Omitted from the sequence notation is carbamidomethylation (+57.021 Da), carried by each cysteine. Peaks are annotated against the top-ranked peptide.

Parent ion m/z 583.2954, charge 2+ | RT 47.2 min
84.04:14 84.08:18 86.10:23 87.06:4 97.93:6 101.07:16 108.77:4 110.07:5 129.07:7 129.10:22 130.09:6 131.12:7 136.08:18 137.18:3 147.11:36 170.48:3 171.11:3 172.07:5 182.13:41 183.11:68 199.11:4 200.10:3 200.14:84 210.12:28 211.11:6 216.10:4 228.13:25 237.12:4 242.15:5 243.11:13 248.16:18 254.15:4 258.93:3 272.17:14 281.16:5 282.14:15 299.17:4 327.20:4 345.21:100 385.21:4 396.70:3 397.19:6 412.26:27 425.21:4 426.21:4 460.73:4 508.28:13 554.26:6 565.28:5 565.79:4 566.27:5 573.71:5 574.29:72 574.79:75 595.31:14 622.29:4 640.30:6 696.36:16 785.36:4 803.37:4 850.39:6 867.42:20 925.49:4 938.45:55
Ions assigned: 147.11: y1 | 248.16: y2 | 345.21: y3 | 508.28: y4 | 595.31: y5 | 696.36: y6 | 867.42: y8 | 938.45: y9 | 228.13: b2 | 299.17: b3 | 129.10: y1-H2O | 130.09: y1-NH3 | 327.20: y3-H2O | 396.70: y7-H2O^2 | 397.19: y7-NH3^2 | 850.39: y8-NH3 | 425.21: y8-H2O^2 | 460.73: y9-H2O^2 | 210.12: b2-H2O | 211.11: b2-NH3 | 281.16: b3-H2O | 282.14: b3-NH3 | 554.26: b6-NH3 | 640.30: b7-H2O | 803.37: b8-H2O | 101.07: a1 | 200.14: a2 | 574.29: p-H2O^2 | 574.79: p-NH3^2 | 129.07: int(AG) | 171.11: int(VA) | 172.07: int(GN) | 199.11: int(PT) | 216.10: int(NT) | 243.11: int(AGN) | 84.04: imm. Q-NH3 | 84.08: imm. K-NH3 | 87.06: imm. N | 136.08: imm. Y
Assignment: QVAGNTSYPTK (99%)
PTMs: none | Monoisotopic mass: 1164.5775 Da | Error: -1.1 ppm | Explained intensity: 75% | Bond coverage: 8 of 10 | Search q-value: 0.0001 | Neutral mass: 1164.576 Da | Stretches of unproven order: Q1-V2, G4-N5

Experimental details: The sample analysed here came from Nematostella vectensis. Peptides were produced with trypsin as the protease. Tandem mass spectra were obtained on Q Exactive by means of HCD fragmentation.